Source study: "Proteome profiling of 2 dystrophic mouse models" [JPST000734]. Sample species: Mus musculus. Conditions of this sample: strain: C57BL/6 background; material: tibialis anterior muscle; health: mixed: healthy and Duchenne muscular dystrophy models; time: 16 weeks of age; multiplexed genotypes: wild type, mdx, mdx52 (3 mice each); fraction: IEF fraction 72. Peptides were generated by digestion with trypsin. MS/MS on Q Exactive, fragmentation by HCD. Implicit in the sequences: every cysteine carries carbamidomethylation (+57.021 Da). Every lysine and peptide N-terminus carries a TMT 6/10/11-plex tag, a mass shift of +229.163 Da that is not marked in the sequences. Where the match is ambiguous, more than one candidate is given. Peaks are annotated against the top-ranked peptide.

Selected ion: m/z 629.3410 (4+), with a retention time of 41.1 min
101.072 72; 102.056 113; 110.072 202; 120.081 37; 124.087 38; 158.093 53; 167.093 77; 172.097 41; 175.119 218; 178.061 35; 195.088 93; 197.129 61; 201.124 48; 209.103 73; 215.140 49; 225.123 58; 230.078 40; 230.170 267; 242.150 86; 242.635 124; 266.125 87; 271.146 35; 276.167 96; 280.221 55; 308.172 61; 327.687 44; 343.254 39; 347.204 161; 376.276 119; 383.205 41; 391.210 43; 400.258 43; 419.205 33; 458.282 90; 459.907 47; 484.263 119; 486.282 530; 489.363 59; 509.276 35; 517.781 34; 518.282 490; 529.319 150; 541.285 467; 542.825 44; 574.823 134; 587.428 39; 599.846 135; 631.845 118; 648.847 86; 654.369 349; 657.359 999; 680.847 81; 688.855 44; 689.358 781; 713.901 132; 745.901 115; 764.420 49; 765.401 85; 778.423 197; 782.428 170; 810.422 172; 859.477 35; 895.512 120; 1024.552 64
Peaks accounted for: 101.072 = immonium Q; 102.056 = immonium E; 110.072 = immonium H; 158.093 = y1-NH3; 167.093 = GH-CO internal; 175.119 = y1; 195.088 = GH internal; 209.103 = HA internal; 230.078 = ND internal; 230.170 = whole tag; 242.150 = LQ internal; 242.635 = y4^2; 266.125 = GHA internal; 271.146 = y5^2; 276.167 = y2; 308.172 = LGH internal; 327.687 = y6^2; 347.204 = y3; 383.205 = y7-NH3^2; 484.263 = y4; 509.276 = b5-H2O^2; 518.282 = b5^2; 541.285 = y5; 574.823 = b6^2; 587.428 = b1; 631.845 = b7^2; 654.369 = y6; 680.847 = b8-NH3^2; 689.358 = b8^2; 745.901 = b9^2; 764.420 = y7-H2O; 765.401 = y7-NH3; 782.428 = y7; 810.422 = b10^2; 895.512 = y8; 1024.552 = y9
Top candidate: KM[Oxidation]EGDLNDLELQLGHATR, very high, 99%
Chemical formula: C101[13C]8H182N28[15N]2O35S
Precursor mass error: +1.4 ppm
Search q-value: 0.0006
From protein: Myosin-7B (Myh7b, A2AQP0)
Protein positions: 1624-1641
Taxon: Mus musculus